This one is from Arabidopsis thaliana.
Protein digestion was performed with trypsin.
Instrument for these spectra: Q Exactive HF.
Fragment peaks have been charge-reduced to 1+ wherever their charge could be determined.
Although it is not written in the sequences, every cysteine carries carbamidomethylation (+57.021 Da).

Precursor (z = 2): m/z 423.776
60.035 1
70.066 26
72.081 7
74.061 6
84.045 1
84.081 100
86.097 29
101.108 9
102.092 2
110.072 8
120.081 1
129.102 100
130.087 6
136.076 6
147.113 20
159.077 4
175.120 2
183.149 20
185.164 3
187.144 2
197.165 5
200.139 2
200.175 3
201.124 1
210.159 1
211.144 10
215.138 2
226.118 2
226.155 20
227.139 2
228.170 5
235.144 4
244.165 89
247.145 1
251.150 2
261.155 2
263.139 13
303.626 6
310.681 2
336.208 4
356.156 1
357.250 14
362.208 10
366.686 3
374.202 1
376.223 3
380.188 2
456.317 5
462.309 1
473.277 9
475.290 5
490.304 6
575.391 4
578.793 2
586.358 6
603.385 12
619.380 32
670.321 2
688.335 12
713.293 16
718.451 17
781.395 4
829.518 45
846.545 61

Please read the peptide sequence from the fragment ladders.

Since the precursor at m/z 423.776 has charge 2+, its neutral mass is 845.537 Da.

y series from the C-terminal end, starting value H2O + H+ (19.018):
y1 147.113: +128.095 = K
y2 244.165: +97.052 = P
y3 357.250: +113.085 = L/I
y4 456.317: +99.067 = V
y5 619.380: +163.063 = Y
y6 718.451: +99.071 = V
From the last y ion up to MH+: 128.09 = K

In the b series, reading runs from the N-terminus and begins at a proton (1.007):
b2 228.170: +227.163 = a gap that fits K + V (order open)
b4 490.304: +262.134 = a gap that fits V + Y (order open)
b5 603.385: +113.081 = L/I
What is left from the last b ion to MH+ less water: 225.15 = a gap that fits K + P (order open)

Peptide: KVYVLPK | calculated mass: 845.537 Da. The masses do not tell L from I, so that choice is not read from the ladders.

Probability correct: 0.99
Identified fragments: immonium K-NH3 at 84.081, y1-H2O at 129.102, y2 at 244.165, precursor at 846.545, y5 at 619.380, immonium L/I at 86.097, immonium P at 70.066, y1 at 147.113, y2-H2O at 226.155, y6 at 718.451, y3 at 357.250, b5 at 603.385, VYV internal at 362.208, b2-NH3 at 211.144, b4-NH3 at 473.277, a1 at 101.108, immonium V at 72.081, y1-NH3 at 130.087, b4 at 490.304, immonium Y at 136.076, b5-NH3 at 586.358, y4 at 456.317, b2 at 228.170, VYVL internal at 475.290, a5 at 575.391, YVL internal at 376.223, a2 at 200.175, y2-NH3 at 227.139, a4 at 462.309, b2-H2O at 210.159